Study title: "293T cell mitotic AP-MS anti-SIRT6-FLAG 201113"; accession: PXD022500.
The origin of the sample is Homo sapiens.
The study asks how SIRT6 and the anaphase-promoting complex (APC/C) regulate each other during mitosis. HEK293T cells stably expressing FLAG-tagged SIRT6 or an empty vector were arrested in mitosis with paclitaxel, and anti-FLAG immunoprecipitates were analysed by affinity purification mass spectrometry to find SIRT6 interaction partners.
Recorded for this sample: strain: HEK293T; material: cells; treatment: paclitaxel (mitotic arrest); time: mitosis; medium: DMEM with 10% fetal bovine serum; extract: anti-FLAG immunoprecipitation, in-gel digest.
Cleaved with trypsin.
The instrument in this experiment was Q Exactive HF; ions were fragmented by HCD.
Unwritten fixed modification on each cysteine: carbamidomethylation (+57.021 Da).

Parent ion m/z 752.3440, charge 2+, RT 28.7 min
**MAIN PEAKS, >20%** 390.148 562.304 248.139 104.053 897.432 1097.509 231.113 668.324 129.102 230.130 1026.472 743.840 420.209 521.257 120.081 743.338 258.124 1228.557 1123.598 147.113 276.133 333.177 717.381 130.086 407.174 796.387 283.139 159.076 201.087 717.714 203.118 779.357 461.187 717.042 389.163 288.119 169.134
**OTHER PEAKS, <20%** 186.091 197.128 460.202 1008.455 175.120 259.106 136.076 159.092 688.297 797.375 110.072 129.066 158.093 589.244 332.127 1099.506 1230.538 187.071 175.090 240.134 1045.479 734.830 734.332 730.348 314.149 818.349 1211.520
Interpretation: QFMAETQFTSGEK - 99%
Chemical formula: C65H98N16O23S
Cleavages seen: 10 of 12
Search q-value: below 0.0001
From protein: Caprin-1 (CAPRIN1, Q14444)
Organism: Homo sapiens
Order taken from the database: Q1-F2, G11-E12
Explained peaks:
* 147.113 = y(1)
* 333.177 = y(3)
* 420.209 = y(4)
* 521.257 = y(5)
* 668.324 = y(6)
* 796.387 = y(7)
* 897.432 = y(8)
* 1026.472 = y(9)
* 1097.509 = y(10)
* 1228.557 = y(11)
* 276.133 = b(2)
* 407.174 = b(3)
* 129.102 = y(1)-H2O
* 130.086 = y(1)-NH3
* 779.357 = y(7)-NH3
* 1008.455 = y(9)-H2O
* 258.124 = b(2)-H2O
* 259.106 = b(2)-NH3
* 389.163 = b(3)-H2O
* 390.148 = b(3)-NH3
* 460.202 = b(4)-H2O
* 461.187 = b(4)-NH3
* 589.244 = b(5)-H2O
* 818.349 = b(7)-H2O
* 248.139 = a(2)
* 743.338 = precursor-H2O^2+
* 159.076 = internal-GE-CO
* 187.071 = internal-GE
* 201.087 = internal-AE
* 332.127 = internal-MAE
* 104.053 = imm(M)
* 120.081 = imm(F)
* 743.840 = precursor-H2O^2+ isotope